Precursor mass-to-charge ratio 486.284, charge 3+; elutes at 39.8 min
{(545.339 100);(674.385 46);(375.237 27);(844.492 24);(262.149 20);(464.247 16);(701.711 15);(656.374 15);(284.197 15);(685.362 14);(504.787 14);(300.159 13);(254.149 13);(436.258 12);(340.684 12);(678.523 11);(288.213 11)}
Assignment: EVASLLGLEGLLSR 0.90
Monoisotopic mass: 1455.8297 Da
Measured neutral mass: 1455.830 Da
Peak identities: 262.149 is y2; 375.237 is y3; 545.339 is y5; 674.385 is y6; 844.492 is y8; 300.159 is b3; 656.374 is y6-H2O; 284.197 is internal-LLG

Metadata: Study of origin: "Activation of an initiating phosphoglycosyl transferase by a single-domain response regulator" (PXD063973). The origin of the sample is Myxococcus xanthus DK 1622. Experimental condition: strain: DK1622 background; material: cells. The sample was digested using trypsin. Instrument: Orbitrap Exploris 480, HCD.